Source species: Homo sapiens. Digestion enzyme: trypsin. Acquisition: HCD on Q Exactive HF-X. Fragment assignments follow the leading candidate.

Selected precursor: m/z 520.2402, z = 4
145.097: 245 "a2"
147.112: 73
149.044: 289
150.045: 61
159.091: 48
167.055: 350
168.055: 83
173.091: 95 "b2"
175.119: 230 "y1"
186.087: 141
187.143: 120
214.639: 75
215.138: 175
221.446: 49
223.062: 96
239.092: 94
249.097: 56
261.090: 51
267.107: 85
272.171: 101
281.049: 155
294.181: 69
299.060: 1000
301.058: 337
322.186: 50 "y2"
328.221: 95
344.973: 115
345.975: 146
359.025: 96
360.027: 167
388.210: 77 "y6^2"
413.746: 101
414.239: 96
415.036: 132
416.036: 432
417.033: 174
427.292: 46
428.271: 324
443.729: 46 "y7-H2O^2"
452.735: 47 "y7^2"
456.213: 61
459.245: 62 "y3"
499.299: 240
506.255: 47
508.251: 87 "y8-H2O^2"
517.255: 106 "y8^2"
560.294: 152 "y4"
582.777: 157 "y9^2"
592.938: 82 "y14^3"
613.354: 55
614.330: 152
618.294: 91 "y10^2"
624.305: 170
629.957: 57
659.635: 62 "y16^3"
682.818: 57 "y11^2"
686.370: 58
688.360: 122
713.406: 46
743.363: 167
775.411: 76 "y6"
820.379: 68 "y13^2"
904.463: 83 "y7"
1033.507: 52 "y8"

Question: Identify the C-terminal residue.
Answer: Arginine, written R.

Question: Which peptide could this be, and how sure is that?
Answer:
1) TAEHFQEAMEESKTHFR	high
Probable co-eluting peptide: TLLVADPRR [z=2] - 215.14 = b2 | 328.22 = b3 | 427.29 = b4 | 428.27 = y3 | 613.35 = b6 | 713.41 = y6